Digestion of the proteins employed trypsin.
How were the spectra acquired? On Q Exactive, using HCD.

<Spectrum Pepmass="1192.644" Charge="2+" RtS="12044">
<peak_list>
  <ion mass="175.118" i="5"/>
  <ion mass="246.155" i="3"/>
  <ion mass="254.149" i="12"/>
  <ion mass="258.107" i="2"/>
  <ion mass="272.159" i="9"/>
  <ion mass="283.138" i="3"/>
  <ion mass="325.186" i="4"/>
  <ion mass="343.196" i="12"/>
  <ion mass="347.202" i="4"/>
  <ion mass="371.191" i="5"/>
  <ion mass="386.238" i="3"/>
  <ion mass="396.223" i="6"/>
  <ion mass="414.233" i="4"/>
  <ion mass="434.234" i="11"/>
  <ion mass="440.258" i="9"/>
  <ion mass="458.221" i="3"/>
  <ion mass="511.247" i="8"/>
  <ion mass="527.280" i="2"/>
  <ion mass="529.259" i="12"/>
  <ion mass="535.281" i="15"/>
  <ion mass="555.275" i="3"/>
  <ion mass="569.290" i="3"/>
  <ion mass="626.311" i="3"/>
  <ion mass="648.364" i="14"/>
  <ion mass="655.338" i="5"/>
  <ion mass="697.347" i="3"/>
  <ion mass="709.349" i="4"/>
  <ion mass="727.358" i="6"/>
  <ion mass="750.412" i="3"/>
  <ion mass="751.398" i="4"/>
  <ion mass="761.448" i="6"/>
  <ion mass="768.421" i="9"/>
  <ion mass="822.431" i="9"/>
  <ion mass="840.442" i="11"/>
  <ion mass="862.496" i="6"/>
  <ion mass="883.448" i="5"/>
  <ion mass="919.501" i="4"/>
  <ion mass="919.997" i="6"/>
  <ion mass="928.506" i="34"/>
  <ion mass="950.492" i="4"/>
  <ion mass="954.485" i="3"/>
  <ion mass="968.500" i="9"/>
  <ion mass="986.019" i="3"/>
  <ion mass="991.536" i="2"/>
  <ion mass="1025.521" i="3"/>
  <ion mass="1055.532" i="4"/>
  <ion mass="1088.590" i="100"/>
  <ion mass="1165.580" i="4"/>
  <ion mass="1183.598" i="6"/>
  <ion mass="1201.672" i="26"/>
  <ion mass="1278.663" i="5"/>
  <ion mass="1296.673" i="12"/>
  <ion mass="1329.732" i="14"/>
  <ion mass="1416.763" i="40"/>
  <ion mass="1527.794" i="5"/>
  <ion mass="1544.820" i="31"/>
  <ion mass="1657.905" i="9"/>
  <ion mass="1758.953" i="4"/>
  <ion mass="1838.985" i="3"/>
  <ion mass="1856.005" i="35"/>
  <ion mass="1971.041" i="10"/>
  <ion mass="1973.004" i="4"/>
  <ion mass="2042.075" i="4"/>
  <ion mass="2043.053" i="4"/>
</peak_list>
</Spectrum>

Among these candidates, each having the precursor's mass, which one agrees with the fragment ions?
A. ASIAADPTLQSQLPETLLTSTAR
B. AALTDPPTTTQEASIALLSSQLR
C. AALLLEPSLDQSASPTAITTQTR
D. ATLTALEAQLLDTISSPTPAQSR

(A)
The number of matched b and y ions is 32 for A, 2 for B, 1 for C and 1 for D.

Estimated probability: 90%
Assigned peaks: 175.12: y1; 246.16: y2; 254.15: b3-H2O; 258.11: int. AAD; 272.16: b3; 325.19: b4-H2O; 343.20: b4; 347.20: y3; 371.19: int. IAAD; 386.24: a5; 396.22: b5-H2O; 414.23: b5; 434.23: y4; 511.25: b6-H2O; 527.28: int. PTLQS; 529.26: b6; 535.28: y5; 626.31: b7; 648.36: y6; 655.34: int. PTLQSQ; 709.35: b8-H2O; 727.36: b8; 761.45: y7; 822.43: b9-H2O; 840.44: b9; 862.50: y8; 919.50: y17-H2O++; 920.00: y17-NH3++; 928.51: y17++; 950.49: b10-H2O; 968.50: b10; 986.02: y18++; 991.54: y9; 1055.53: b11; 1088.59: y10; 1165.58: b12-H2O; 1183.60: b12; 1201.67: y11; 1278.66: b13-H2O; 1296.67: b13; 1329.73: y12; 1416.76: y13; 1527.79: y14-NH3; 1544.82: y14; 1657.91: y15; 1758.95: y16; 1838.99: y17-NH3; 1856.01: y17; 1971.04: y18; 2042.08: y19